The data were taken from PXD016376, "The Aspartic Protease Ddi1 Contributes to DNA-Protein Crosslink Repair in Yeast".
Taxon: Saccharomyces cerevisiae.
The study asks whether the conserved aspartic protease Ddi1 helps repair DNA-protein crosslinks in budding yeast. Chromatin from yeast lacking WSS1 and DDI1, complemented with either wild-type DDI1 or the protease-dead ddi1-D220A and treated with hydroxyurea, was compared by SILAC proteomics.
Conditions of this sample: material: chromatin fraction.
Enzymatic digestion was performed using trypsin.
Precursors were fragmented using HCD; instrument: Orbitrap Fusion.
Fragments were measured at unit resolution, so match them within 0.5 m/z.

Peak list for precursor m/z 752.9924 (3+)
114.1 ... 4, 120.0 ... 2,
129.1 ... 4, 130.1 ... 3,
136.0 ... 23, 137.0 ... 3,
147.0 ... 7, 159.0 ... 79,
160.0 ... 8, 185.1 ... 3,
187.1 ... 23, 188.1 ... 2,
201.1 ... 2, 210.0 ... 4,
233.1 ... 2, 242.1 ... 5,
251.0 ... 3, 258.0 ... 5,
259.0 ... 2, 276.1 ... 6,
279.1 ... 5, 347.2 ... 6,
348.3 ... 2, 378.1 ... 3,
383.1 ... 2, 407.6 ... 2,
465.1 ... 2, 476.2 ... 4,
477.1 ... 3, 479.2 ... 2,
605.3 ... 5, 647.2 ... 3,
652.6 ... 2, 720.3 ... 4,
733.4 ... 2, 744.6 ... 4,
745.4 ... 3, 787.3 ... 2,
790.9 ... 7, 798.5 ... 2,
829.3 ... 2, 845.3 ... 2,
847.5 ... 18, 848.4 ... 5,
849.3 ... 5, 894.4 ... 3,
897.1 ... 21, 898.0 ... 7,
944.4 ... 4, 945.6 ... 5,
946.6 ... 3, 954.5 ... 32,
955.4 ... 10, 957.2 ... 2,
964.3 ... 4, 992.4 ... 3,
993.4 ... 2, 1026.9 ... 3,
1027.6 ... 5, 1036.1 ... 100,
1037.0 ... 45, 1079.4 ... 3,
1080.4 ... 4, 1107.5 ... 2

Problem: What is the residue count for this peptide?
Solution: Its length is 19 residues.

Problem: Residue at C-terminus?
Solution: Lysine, symbol K.

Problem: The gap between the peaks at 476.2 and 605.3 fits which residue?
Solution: It works out to 129.1, which fits glutamate (E) (residue mass 129.0).

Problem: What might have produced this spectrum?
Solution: SVYDVLRTEDDDEDEEAEK
Probability correct: 99%

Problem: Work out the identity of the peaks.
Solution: 1036.1 y(17)++; 159.0 a(2); 954.5 y(16)++; 136.0 imm(Y); 187.1 b(2); 897.1 y(15)++; 847.5 y(14)++; 147.0 y(1); 790.9 y(13)++; 347.2 y(3); 276.1 y(2); 605.3 y(5); 129.1 y(1)-H2O; 964.3 y(8); 720.3 y(6); 476.2 y(4); 1079.4 y(9); 465.1 b(4)

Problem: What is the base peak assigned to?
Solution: m/z 1036.1 = y(17)++; the last 17 residues (YDVLRTEDDDEDEEAEK), charge 2+.

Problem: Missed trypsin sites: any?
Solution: 1; cleavage was missed after R7.

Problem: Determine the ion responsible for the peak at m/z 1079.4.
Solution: The peak at m/z 1079.4 comes from y(9), that is, the last 9 residues (DDEDEEAEK), charge 1+.